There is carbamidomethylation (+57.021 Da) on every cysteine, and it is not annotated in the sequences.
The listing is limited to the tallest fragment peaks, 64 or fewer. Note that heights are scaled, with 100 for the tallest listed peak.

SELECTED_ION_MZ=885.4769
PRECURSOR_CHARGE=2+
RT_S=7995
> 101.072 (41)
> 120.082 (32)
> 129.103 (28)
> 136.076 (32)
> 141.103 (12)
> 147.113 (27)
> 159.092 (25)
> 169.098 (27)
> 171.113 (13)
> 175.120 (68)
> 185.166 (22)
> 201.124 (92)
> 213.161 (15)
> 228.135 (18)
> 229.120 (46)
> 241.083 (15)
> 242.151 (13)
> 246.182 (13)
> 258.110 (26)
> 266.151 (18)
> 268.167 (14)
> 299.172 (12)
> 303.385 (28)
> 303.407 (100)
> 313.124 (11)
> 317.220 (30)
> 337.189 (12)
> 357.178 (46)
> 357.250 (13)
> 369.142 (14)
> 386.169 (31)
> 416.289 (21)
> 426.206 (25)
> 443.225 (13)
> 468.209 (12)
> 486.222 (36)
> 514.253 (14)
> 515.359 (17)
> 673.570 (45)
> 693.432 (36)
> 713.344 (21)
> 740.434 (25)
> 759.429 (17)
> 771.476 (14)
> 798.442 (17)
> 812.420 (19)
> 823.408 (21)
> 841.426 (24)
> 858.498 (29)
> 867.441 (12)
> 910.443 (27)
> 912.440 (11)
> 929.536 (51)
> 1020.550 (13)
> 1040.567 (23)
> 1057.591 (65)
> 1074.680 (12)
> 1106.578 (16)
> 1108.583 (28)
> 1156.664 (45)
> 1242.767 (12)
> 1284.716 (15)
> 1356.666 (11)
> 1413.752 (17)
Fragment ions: 201.124 -> a2, 1057.591 -> y10, 929.536 -> y9, 229.120 -> b2, 357.178 -> b3, 1156.664 -> y11, 101.072 -> imm(Q), 486.222 -> b4, 386.169 -> internal QEQ, 317.220 -> y3, 858.498 -> y8, 129.103 -> y1-H2O, 147.113 -> y1, 1040.567 -> y10-NH3, 416.289 -> y4, 713.344 -> b6, 515.359 -> y5, 759.429 -> y7, 1284.716 -> y12, 246.182 -> y2, 299.172 -> internal VQA, 468.209 -> b4-H2O, 912.440 -> b8
First choice: DIQEQVQAVEDVVAVK, probability 0.90
Calculated monoisotopic mass: 1768.9207 Da
Matched intensity: 44%
Backbone bonds with an ion: 13 of 15

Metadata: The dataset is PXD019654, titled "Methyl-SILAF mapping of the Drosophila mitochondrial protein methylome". The sample was taken from Drosophila melanogaster. Digestion was done with trypsin. These are HCD spectra.